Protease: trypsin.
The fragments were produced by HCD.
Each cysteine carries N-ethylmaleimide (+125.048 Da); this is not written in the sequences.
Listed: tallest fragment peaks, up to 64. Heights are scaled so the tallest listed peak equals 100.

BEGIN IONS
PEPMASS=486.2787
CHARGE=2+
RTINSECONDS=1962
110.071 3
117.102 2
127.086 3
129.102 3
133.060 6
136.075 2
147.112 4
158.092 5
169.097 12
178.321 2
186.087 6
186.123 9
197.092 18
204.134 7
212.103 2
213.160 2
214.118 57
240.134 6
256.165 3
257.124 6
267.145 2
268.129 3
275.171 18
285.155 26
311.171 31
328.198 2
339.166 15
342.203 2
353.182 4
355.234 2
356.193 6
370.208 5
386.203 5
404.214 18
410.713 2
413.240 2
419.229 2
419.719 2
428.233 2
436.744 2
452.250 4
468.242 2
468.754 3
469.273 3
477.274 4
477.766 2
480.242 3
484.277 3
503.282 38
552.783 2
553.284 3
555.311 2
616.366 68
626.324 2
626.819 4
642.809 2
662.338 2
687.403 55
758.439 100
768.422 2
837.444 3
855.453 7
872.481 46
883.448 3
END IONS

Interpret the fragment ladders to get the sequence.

The precursor ion at m/z 486.2787 carries charge 2+, so its neutral mass is 970.543 Da.

y series from the C-terminal end, starting value H2O + H+ (19.018):
y1 147.112: +128.094 = K
y2 204.134: +57.022 = G
y3 275.171: +71.037 = A
y4 404.214: +129.043 = E
y5 503.282: +99.068 = V
y6 616.366: +113.084 = L/I
y7 687.403: +71.037 = A
y8 758.439: +71.036 = A
y9 872.481: +114.042 = N
Subtract the last y ion from the whole peptide (MH+): 99.07 = V

b ladder (N-terminus first), start = proton (1.007):
b2 214.118: +213.111 = a gap that may be G + R, or N + V (this step gives no order)
b3 285.155: +71.037 = A
b4 356.193: +71.038 = A
b5 469.273: +113.080 = L/I
b 768.422: +299.149 = a gap that may be L/I + W (this step gives no order)
The gap from the last b ion to the whole peptide (MH+, less water) is 185.12, which corresponds to a gap that may be G + K (this step gives no order)

Peptide match VNAALVEAGK; calc. mass 970.545 Da. These steps cannot tell L from I.

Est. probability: 99%
Explained peaks: y1 at 147.112 | y2 at 204.134 | y3 at 275.171 | y4 at 404.214 | y5 at 503.282 | y6 at 616.366 | y7 at 687.403 | y8 at 758.439 | y9 at 872.481 | y9++ at 436.744 | b2 at 214.118 | b3 at 285.155 | b4 at 356.193 | b5 at 469.273 | b8 at 768.422 | y1-H2O at 129.102 | y4-H2O at 386.203 | y9-NH3 at 855.453 | y9-NH3++ at 428.233 | b2-NH3 at 197.092 | b3-H2O at 267.145 | b3-NH3 at 268.129 | b4-NH3 at 339.166 | b5-NH3 at 452.250 | a2 at 186.123 | a4 at 328.198 | p-H2O++ at 477.274 | p-NH3++ at 477.766 | NA-CO internal at 158.092 | NA internal at 186.087 | LV internal at 213.160 | AAL internal at 256.165 | NAA internal at 257.124 | LVE internal at 342.203 | AALV internal at 355.234 | NAAL internal at 370.208 | ALVE internal at 413.240